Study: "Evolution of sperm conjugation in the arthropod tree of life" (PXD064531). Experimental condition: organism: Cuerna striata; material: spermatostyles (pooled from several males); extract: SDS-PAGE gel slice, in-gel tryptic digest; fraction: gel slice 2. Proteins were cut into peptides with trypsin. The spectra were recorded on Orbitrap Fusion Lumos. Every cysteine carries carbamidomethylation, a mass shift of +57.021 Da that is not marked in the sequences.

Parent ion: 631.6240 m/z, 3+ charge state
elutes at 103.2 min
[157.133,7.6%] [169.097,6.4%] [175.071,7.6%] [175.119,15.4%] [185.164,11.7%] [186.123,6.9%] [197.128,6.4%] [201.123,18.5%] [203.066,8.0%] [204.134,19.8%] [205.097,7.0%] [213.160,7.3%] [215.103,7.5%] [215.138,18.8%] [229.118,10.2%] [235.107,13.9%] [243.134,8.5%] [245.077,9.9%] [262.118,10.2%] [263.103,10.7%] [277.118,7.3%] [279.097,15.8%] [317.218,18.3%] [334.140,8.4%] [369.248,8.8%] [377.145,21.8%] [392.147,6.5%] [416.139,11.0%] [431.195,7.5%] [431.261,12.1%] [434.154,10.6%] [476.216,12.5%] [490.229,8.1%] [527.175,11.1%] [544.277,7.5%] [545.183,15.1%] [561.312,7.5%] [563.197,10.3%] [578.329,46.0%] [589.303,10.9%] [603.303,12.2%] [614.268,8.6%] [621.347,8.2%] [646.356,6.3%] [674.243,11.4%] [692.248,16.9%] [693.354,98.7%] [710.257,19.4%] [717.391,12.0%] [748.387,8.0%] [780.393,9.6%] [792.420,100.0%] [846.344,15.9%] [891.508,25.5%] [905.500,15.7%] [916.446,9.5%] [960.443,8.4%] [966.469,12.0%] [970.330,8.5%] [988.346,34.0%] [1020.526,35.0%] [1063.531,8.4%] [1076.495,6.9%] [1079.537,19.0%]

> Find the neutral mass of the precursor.
Mass (neutral) 1891.850 Da, computed as (m/z − 1.00728) × 3.

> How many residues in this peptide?
17 residues.

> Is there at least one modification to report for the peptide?
No modifications to list.

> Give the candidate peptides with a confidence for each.
SSGSDEFYDIVDFNIGK 99%

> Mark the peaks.
204.134: y(2)
317.218: y(3)
431.261: y(4)
578.329: y(5)
693.354: y(6)
792.420: y(7)
905.500: y(8)
1020.526: y(9)
175.071: b(2)
434.154: b(5)
563.197: b(6)
710.257: b(7)
988.346: b(9)
186.123: y(2)-H2O
561.312: y(5)-NH3
416.139: b(5)-H2O
545.183: b(6)-H2O
692.248: b(7)-H2O
970.330: b(9)-H2O
185.164: IV-CO internal
201.123: DI-CO internal
203.066: SD internal
213.160: IV internal
215.103: VD internal
229.118: DI internal
235.107: DF-CO internal
245.077: DE internal
262.118: FN internal
263.103: DF internal
277.118: EF internal
279.097: YD internal
377.145: DFN internal
392.147: DEF internal
476.216: VDFN internal
490.229: DFNI internal

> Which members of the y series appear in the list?
y2, y3, y4, y5, y6, y7, y8 and y9.

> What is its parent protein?
DM10 domain-containing protein (g.39569, A0A1B6EXX9, Cuerna arida), residues 144 to 160; number of other genes with the same peptide: 2.

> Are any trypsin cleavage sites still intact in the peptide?
No.

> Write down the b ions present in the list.
b2, b5, b6, b7 and b9.